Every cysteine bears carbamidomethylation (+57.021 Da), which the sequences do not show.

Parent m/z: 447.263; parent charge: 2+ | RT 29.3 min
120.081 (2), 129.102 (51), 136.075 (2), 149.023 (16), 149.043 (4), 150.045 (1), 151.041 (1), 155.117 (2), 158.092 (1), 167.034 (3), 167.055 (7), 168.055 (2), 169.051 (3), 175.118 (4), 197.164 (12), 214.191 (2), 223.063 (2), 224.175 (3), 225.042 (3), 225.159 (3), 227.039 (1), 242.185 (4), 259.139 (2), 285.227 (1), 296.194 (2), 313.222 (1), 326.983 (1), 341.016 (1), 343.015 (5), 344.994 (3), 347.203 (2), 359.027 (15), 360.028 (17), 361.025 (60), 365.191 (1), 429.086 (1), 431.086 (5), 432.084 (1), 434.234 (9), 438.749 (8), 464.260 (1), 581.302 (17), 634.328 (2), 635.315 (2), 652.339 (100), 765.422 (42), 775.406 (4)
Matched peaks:
120.081: imm F
158.092: y1-NH3
175.118: y1
214.191: a2
224.175: b2-H2O
225.159: b2-NH3
242.185: b2
259.139: y2-NH3
285.227: a3
296.194: b3-NH3
313.222: b3
347.203: y3
434.234: y4
438.749: prec-NH3^2+
581.302: y5
634.328: y6-H2O
635.315: y6-NH3
652.339: y6
765.422: y7
Peptide candidates: {"KIAFSATR": 0.99}
Formula: C40H68N12O11
Cleavages seen: 6 of 7
From protein: Complement C1q subcomponent subunit B (C1QB, P02746)
Location: 121-128
Neutral mass: 892.511 Da
Stretches of unproven order: A6-T7

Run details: This one is from Homo sapiens. The fragments were produced by HCD.